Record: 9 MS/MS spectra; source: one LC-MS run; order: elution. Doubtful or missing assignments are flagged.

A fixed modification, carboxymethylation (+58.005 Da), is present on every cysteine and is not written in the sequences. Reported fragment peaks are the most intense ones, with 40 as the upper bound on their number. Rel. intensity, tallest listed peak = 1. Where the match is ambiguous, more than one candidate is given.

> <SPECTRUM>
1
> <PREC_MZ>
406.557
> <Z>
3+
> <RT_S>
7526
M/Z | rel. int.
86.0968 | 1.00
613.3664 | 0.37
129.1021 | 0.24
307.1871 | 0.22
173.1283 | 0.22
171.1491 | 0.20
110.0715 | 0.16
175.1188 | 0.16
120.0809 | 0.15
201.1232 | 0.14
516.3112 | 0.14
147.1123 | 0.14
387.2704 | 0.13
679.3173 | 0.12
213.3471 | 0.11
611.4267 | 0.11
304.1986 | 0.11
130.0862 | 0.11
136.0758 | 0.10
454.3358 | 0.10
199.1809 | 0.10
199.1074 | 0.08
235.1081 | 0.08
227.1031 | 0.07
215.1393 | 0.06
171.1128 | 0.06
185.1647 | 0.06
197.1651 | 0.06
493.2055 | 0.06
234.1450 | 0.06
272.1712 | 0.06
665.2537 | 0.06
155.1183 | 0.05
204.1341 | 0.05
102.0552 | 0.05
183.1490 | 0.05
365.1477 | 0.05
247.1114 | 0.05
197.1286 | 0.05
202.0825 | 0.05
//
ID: KLVIVGDGACGK, probability 99%
Formula: C52H92N14O17S
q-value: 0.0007
Neutral mass: 1216.649 Da
Identified fragments: imm. L/I = 86.0968, y1-H2O = 129.1021, y1-NH3 = 130.0862, y1 = 147.1123, y2 = 204.1341, y3 = 365.1477, b4 = 454.3358, y5 = 493.2055, y7 = 665.2537

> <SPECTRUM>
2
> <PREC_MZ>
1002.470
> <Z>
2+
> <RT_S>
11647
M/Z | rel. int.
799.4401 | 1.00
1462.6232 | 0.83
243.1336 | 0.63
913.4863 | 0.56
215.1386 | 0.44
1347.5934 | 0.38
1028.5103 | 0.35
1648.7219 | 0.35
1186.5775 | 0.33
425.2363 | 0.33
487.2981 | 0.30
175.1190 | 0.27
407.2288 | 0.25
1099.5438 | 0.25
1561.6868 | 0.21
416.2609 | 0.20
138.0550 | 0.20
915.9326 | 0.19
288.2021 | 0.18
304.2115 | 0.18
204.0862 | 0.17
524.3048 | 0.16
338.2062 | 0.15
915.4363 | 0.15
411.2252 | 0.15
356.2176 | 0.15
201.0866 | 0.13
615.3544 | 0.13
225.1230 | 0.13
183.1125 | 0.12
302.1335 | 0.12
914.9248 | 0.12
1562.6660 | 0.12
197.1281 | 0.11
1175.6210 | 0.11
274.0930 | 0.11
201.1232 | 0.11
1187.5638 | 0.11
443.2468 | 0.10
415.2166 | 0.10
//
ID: EILSVDCSADNPSQAQLR, probability 99%
Formula: C81H134N24O33S
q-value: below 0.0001
Protein: Clusterin (CLU, F7GSJ0)
Neutral mass: 2002.925 Da
Identified fragments: y1 = 175.1190, internal LS-H2O = 183.1125, internal LS = 201.1232, a2 = 215.1386, b2-H2O = 225.1230, b2 = 243.1336, y2 = 288.2021, internal SVD = 302.1335, b3-H2O = 338.2062, b3 = 356.2176, internal LSVD = 415.2166, y3 = 416.2609, b4-H2O = 425.2363, b4 = 443.2468, y4 = 487.2981, b5-H2O = 524.3048, y5 = 615.3544, y7 = 799.4401, y8 = 913.4863, y9 = 1028.5103, y10 = 1099.5438, y11 = 1186.5775, y12 = 1347.5934, y13 = 1462.6232, y14 = 1561.6868, y15 = 1648.7219

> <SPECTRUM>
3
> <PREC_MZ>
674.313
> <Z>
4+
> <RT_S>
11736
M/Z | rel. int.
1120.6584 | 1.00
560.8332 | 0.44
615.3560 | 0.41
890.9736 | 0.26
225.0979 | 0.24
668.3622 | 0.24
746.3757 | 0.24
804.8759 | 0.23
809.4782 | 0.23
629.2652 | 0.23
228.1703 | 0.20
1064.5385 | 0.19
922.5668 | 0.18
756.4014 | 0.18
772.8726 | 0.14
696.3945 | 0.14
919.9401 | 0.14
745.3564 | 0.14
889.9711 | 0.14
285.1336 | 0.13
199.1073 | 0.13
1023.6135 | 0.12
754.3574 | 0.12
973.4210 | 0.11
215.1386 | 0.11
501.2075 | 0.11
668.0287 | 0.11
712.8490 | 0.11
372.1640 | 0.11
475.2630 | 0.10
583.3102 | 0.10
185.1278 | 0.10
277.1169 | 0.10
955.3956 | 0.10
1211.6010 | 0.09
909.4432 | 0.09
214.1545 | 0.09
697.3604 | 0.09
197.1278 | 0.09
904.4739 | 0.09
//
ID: SHFEQWGTLTDCVVM[Oxidation]RDPNTKR, probability 90%
Formula: C114H176N34O38S2
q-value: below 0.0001
Neutral mass: 2693.223 Da
Identified fragments: b2 = 225.0979, b3 = 372.1640, b4 = 501.2075, y5 = 615.3560, b5 = 629.2652, y12-H2O++ = 745.3564, y12++ = 754.3574, y13-CH4SO++ = 772.8726, y13++ = 804.8759, b8-H2O = 955.3956, b8 = 973.4210

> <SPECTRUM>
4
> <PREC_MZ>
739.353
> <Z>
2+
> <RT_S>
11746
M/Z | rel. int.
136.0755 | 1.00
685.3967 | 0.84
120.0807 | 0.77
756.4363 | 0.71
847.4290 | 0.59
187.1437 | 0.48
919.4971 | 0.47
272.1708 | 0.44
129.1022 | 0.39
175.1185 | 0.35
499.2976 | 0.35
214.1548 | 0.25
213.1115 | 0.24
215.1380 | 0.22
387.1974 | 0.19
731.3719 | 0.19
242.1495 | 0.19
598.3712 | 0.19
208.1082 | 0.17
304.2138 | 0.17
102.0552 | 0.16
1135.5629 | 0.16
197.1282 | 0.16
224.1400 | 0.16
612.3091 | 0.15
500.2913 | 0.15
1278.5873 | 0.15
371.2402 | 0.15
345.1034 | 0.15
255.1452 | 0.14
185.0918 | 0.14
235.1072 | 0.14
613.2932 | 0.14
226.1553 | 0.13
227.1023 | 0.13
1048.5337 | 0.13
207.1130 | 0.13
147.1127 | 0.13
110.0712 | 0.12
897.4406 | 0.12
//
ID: QLICDPSYIPDR, probability 85% / anything else, probability 15%
Formula: C64H100N16O22S
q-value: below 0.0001
Neutral mass: 1476.691 Da
Identified fragments: imm. Y = 136.0755, y1 = 175.1185, a2 = 214.1548, b2-H2O = 224.1400, b2 = 242.1495, y3 = 387.1974, y7 = 847.4290
Probable second peptide in the scan: QPAPKPEPSFSEYASVQVPR, 3+, precursor 738.71. Ions: y2 = 272.1708, y3 = 371.2402, y4 = 499.2976, y6 = 685.3967, y7 = 756.4363, y8 = 919.4971, y9 = 1048.5337

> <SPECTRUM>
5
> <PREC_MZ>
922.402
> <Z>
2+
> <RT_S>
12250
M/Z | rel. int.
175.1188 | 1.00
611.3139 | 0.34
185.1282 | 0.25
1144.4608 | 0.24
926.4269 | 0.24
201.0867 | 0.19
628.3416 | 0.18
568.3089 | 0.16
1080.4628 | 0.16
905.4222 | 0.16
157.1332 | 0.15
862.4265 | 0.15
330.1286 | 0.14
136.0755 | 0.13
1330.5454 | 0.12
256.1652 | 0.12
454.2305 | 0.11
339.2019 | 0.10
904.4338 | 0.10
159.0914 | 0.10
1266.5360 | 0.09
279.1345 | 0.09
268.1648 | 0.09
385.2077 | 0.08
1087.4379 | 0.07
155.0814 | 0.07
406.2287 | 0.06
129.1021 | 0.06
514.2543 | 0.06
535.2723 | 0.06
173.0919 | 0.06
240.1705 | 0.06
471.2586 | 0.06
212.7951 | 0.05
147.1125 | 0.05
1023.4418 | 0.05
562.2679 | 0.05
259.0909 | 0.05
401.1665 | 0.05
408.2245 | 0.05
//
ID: ALAEEWGCPFM[Oxidation]ETSAK, probability 99%
Formula: C80H118N18O28S2
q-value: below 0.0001
Neutral mass: 1842.789 Da
Identified fragments: y1-H2O = 129.1021, y1 = 147.1125, a2 = 157.1332, imm. W = 159.0914, b2 = 185.1282, b3 = 256.1652, internal AEE = 330.1286, b4 = 385.2077, y4 = 406.2287, b5 = 514.2543, y5 = 535.2723, y8-CH4SO = 862.4265, y8 = 926.4269, y9-CH4SO = 1023.4418, y10-CH4SO = 1080.4628, y9 = 1087.4379, y10 = 1144.4608, y11-CH4SO = 1266.5360, y11 = 1330.5454

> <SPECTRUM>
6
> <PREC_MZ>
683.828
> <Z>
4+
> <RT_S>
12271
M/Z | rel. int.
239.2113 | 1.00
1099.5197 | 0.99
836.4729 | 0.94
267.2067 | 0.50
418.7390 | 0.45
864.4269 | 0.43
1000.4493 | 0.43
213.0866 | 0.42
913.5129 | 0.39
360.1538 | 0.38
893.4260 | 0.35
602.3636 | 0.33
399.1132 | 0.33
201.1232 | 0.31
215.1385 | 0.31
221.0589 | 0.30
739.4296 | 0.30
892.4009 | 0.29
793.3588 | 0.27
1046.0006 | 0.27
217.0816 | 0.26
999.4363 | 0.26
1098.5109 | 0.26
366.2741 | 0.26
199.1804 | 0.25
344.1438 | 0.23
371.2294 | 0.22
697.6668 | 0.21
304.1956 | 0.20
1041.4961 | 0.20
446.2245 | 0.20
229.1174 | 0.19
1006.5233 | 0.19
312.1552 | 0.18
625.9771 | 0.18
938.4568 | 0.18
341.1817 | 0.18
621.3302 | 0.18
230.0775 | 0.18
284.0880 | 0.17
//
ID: ANDDLLSEFPDKFGSCVPHTTRPK, probability 60% / anything else, probability 40%
Neutral mass: 2731.283 Da
Identified fragments: b3-NH3 = 284.0880, internal PDK = 341.1817, internal DDL = 344.1438, internal FPD = 360.1538, b4-NH3 = 399.1132, y7++ = 418.7390, y5 = 602.3636, y18+++ = 697.6668, y6 = 739.4296, y7 = 836.4729, y15++ = 864.4269, y18++ = 1046.0006

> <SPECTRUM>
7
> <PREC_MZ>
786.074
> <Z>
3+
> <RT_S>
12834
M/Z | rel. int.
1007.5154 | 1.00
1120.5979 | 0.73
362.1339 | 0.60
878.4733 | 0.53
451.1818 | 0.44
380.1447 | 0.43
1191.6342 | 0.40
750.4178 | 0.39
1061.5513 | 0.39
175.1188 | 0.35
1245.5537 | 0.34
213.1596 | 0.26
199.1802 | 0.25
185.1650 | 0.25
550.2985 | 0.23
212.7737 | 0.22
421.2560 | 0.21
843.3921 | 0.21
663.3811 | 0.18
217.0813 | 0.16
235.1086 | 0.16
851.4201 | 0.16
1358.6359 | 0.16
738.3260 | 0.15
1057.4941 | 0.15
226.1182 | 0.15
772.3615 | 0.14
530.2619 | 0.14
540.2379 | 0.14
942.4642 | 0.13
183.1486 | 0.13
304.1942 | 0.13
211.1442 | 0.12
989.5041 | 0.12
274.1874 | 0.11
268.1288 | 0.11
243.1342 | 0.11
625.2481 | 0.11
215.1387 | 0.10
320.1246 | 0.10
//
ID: IIPSTPFPQEGQPLILTCESK, probability 60% / anything else, probability 40%
Neutral mass: 2355.200 Da
Identified fragments: a2 = 199.1802, y5 = 625.2481, y6 = 738.3260, y7 = 851.4201, y9 = 1061.5513, y12-NH3 = 1358.6359

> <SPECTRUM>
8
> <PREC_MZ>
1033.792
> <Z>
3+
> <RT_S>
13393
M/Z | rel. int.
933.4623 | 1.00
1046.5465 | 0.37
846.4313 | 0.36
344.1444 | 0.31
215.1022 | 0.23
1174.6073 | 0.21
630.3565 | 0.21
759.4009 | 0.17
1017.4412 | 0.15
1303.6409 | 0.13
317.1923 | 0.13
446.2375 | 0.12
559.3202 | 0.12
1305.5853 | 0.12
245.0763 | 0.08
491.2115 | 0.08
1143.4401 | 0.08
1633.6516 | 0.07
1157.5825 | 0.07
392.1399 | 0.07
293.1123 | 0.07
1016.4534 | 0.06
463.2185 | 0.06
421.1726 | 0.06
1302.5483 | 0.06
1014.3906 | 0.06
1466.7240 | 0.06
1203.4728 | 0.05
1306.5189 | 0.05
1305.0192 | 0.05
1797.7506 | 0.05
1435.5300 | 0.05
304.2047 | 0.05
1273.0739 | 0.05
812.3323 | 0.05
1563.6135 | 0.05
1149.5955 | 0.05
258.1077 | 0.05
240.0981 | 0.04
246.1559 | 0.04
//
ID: VDEFPLCGHM[Oxidation]VSDEYEQLSSEALEAAR, probability 99%
Formula: C131H199N33O50S2
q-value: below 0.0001
Neutral mass: 3098.354 Da
Identified fragments: b2 = 215.1022, internal EQ-H2O = 240.0981, internal DE = 245.0763, y2 = 246.1559, internal EQ = 258.1077, internal EY = 293.1123, y3 = 317.1923, b3 = 344.1444, internal YEQ = 421.1726, y4 = 446.2375, a4 = 463.2185, b4 = 491.2115, y5 = 559.3202, y6 = 630.3565, y7 = 759.4009, y8 = 846.4313, y9 = 933.4623, y10 = 1046.5465, y11-NH3 = 1157.5825, y11 = 1174.6073, b10 = 1203.4728, b11 = 1302.5483, y12 = 1303.6409, y13 = 1466.7240, b14 = 1633.6516

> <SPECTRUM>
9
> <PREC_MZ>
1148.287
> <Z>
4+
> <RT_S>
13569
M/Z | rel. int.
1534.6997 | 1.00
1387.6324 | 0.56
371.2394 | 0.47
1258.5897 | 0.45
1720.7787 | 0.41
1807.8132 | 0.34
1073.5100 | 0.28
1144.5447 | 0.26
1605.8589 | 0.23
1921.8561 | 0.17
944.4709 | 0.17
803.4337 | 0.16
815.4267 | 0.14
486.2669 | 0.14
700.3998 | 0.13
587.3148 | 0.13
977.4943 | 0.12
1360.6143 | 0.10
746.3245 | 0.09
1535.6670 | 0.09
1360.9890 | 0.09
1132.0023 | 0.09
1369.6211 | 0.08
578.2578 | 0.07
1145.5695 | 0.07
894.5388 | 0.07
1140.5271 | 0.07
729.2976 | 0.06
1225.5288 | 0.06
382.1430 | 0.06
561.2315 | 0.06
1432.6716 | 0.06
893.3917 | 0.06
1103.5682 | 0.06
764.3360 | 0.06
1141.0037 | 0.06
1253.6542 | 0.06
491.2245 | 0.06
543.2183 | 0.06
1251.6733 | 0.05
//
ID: M[Oxidation]FSEGDACELWIDEKEQWLNNMQIPEKLEDLEVIQHR, probability 60% / anything else, probability 40%
Neutral mass: 4589.119 Da
Identified fragments: b3 = 382.1430, y13++ = 803.4337, y18++ = 1103.5682, y10 = 1251.6733, y35+++ = 1432.6716, y13 = 1605.8589

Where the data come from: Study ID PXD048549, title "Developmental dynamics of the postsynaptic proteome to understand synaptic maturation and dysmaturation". Species listed for the study: Callithrix jacchus and Mus musculus. Postsynaptic density purified by differential and sucrose gradient centrifugation; reduction, carboxymethylation, desalting, trypsin digestion; nano-LC C18 250 min gradient on Q Exactive HF-X, positive mode, top-10 data-dependent acquisition, label-free quantification. Sample details: health: normal; time: adult; extract: postsynaptic density fraction. The sample was digested using trypsin. Note that the data were acquired on Q Exactive HF-X with HCD fragmentation.